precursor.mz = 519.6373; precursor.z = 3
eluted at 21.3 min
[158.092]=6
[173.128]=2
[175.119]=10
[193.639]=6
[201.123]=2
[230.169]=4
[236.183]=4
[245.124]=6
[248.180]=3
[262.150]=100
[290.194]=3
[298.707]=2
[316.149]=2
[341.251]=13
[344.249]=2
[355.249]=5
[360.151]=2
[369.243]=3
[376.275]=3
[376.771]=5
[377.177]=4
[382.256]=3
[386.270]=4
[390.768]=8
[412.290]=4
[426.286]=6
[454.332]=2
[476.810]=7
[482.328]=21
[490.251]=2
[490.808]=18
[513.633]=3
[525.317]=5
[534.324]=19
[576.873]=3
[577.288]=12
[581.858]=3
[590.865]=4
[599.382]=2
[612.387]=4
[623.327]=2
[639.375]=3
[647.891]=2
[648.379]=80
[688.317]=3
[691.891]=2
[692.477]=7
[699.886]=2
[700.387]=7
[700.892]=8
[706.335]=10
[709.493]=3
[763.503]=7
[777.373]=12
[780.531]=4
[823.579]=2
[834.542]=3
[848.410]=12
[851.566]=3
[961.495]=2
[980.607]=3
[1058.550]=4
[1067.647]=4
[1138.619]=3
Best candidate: [+229.1629]-RLPLAAESLDSR [very strong]
PTMs: a TMT 6/10/11-plex tag on the N-terminus
Calculated mass: 1555.8885 Da
Error: +1.0 ppm
Bond coverage: 11 of 11
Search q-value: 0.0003
Observed mass: 1555.890 Da
Matched peaks:
158.092 → y1-NH3
173.128 → internal SL-CO
175.119 → y1
193.639 → b1++
201.123 → internal SL
230.169 → intact tag
245.124 → y2-NH3
262.150 → y2
290.194 → b3-NH3++
298.707 → b3++
316.149 → internal SLD
355.249 → b4++
360.151 → y3-NH3
377.177 → y3
382.256 → b5-NH3++
386.270 → b1
390.768 → b5++
426.286 → b6++
482.328 → b2-NH3
490.808 → b7++
513.633 → p-H2O+++
525.317 → b8-H2O++
534.324 → b8++
577.288 → y5
581.858 → b9-H2O++
590.865 → b9++
639.375 → b10-H2O++
648.379 → b10++
691.891 → b11++
706.335 → y6
709.493 → b4
763.503 → b5-NH3
777.373 → y7
780.531 → b5
834.542 → b6-NH3
848.410 → y8
851.566 → b6
961.495 → y9
980.607 → b7
1058.550 → y10
1067.647 → b8

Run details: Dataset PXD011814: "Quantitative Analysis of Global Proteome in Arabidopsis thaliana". Sample from Arabidopsis thaliana. Sample details: material: seedling. enzyme=trypsin. MS/MS on Q Exactive, fragmentation by HCD.